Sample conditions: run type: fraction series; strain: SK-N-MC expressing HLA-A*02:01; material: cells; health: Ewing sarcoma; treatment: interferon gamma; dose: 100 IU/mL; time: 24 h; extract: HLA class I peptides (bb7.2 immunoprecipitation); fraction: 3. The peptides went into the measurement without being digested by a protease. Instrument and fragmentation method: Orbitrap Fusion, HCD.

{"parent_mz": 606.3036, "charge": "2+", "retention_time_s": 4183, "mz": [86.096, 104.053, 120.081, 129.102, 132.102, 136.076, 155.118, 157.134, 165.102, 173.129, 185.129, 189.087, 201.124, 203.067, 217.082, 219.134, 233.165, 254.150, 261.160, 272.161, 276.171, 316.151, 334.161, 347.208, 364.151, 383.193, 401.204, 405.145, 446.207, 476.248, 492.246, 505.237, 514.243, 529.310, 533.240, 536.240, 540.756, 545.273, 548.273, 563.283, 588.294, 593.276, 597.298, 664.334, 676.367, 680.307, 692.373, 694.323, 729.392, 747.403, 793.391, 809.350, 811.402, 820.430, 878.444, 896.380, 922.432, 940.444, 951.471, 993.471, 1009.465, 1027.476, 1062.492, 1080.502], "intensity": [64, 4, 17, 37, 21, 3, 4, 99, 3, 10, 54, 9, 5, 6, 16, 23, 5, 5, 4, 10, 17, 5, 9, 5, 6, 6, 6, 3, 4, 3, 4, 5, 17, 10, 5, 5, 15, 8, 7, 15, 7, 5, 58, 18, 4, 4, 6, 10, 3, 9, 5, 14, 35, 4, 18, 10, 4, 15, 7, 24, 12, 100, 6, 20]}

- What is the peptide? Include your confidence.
  ALSEFKAMDSI (99%)

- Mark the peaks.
  y9 = 1027.476 | a2 = 157.134 | imm(L/I) = 86.096 | precursor-H2O++ = 597.298 | b2 = 185.129 | y7 = 811.402 | b9 = 993.471 | y2 = 219.134 | y1 = 132.102 | b10 = 1080.502 | b8 = 878.444 | y6 = 664.334 | imm(F) = 120.081 | int. FK = 276.171 | y9++ = 514.243 | int. SE = 217.082 | y8 = 940.444 | b10++ = 540.756 | y9-H2O = 1009.465 | b3 = 272.161 | y3 = 334.161 | b7 = 747.403 | int. SE-CO = 189.087 | b5 = 548.273 | b4-H2O = 383.193 | b10-H2O = 1062.492 | int. DS = 203.067 | int. SEF = 364.151 | b4 = 401.204 | y5 = 536.240 | b3-H2O = 254.150 | y9-H2O++ = 505.237 | y2-H2O = 201.124 | y7-H2O = 793.391 | y3-H2O = 316.151 | int. FKA = 347.208 | b6 = 676.367 | int. KAMD = 446.207 | int. SEFK = 492.246 | y8-H2O = 922.432 | imm(M) = 104.053 | int. AMDS = 405.145 | int. EFKA = 476.248 | b7-H2O = 729.392
Probably mixed in: FLMQYPGRSL (2+), giving b2 = 261.160 | y5 = 529.310 | y6 = 692.373 | y7 = 820.430 | y8 = 951.471